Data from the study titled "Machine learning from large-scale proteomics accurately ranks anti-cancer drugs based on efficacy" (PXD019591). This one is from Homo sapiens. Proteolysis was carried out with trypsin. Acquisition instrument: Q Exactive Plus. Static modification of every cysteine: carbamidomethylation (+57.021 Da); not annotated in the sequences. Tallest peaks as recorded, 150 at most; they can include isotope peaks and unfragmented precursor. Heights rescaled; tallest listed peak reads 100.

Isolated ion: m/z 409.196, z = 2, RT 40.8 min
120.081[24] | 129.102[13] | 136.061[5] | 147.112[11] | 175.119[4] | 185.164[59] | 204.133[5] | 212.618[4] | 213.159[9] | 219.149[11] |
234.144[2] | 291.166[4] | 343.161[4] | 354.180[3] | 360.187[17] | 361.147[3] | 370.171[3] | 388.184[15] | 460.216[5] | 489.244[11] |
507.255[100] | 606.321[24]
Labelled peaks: y1 147.112, y2 234.144, y3 291.166, b2 213.159, y1-H2O 129.102, y4-H3PO4 360.187, y5-H3PO4 507.255, y6-H3PO4 606.321, a2 185.164, imm F 120.081
Likeliest peptide: LVFS(+79.97)GSK
Probability: 0.98
Chemical formula: C34H57N8O13P
Calculated monoisotopic mass: 816.3783 Da
Explained intensity: 79%
Cleavages seen: 4 of 6
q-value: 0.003
Protein: Lysine-specific demethylase 4A (KDM4A, O75164)
Residues: 499-505
Observed mass: 816.377 Da